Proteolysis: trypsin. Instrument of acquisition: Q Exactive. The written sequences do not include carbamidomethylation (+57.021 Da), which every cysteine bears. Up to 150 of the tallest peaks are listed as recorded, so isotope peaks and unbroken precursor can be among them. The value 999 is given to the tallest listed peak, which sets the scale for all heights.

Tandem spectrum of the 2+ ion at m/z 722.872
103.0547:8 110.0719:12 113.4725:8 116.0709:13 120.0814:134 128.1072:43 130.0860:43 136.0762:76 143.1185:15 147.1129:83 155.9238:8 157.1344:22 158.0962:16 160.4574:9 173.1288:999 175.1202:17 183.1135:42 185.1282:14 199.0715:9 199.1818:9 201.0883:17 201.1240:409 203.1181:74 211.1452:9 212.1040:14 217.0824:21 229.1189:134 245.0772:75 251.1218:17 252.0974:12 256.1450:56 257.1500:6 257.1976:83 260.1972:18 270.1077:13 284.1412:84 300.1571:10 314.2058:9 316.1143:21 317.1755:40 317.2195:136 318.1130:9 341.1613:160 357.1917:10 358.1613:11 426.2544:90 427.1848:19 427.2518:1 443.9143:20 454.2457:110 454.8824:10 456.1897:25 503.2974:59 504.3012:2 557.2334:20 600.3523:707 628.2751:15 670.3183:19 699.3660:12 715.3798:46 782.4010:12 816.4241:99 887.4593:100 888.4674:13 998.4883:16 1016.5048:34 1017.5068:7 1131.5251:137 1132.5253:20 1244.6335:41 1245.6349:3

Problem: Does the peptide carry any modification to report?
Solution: No reportable modification.

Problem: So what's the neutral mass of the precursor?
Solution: The expression (m/z − 1.00728) × 2 evaluates to 1443.729 Da.

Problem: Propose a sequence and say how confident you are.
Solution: SILDEATDPWGIK [near certain, 99%]

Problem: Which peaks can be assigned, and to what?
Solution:
130.0860 y1-NH3
147.1129 y1
173.1288 a2
183.1135 b2-H2O
199.0715 internal-TD-H2O
201.0883 internal-EA
201.1240 b2
217.0824 internal-TD
229.1189 internal-LD
245.0772 internal-DE
256.1450 internal-PW-CO
257.1500 internal-PW-CO M+1
260.1972 y2
284.1412 internal-PW
314.2058 b3
316.1143 internal-DEA
317.2195 y3
341.1613 internal-PWG
357.1917 internal-WGI
358.1613 internal-LDE
454.2457 internal-PWGI
456.1897 internal-DPWG
503.2974 y4
504.3012 y4 M+1
600.3523 y5
715.3798 y6
816.4241 y7
887.4593 y8
888.4674 y8 M+1
998.4883 y9-H2O
1016.5048 y9
1017.5068 y9 M+1
1131.5251 y10
1132.5253 y10 M+1
1244.6335 y11
1245.6349 y11 M+1

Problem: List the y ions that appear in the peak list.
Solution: y1, y2, y3, y4, y5, y6, y7, y8, y9, y10 and y11.

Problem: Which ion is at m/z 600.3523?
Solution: m/z 600.3523 is labelled y5, which refers to the last 5 residues (PWGIK), charge 1+.

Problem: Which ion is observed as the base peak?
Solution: The signal at m/z 173.1288 is annotated a2: the first 2 residues (SI), charge 1+, minus CO.